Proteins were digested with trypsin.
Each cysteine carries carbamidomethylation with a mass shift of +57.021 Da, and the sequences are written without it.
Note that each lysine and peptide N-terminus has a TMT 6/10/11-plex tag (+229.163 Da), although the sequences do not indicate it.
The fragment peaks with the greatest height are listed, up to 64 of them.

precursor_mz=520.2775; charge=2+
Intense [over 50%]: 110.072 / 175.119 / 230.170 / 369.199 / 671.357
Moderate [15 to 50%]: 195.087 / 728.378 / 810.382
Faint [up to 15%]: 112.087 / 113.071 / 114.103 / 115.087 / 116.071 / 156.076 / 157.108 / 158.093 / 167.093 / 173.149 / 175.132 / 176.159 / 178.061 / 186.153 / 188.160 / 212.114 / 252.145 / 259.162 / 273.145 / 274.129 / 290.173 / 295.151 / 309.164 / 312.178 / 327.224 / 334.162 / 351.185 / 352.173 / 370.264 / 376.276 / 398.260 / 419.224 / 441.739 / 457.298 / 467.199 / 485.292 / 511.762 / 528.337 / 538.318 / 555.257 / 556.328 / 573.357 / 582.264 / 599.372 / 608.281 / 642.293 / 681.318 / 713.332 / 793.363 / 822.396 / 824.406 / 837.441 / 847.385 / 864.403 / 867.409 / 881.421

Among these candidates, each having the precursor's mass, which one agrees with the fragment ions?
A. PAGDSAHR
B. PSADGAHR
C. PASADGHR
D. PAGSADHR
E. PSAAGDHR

C fits best. Matching b and y ions: 7 for A, 7 for B, 11 for C, 7 for D and 8 for E.

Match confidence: 99%
Peak assignments: 110.07 (immonium H), 112.09 (immonium R-NH3), 157.11 (y1-H2O), 158.09 (y1-NH3), 167.09 (int(GH-CO)), 175.12 (y1), 195.09 (int(GH)), 230.17 (cleaved tag), 295.15 (y2-NH3), 312.18 (y2), 327.22 (b1), 352.17 (y3-NH3), 369.20 (y3), 370.26 (a2), 398.26 (b2), 457.30 (a3), 467.20 (y4-NH3), 485.29 (b3), 511.76 (precursor-NH3²⁺), 528.34 (a4), 538.32 (b4-H2O), 556.33 (b4), 642.29 (y6), 671.36 (b5), 713.33 (y7), 728.38 (b6)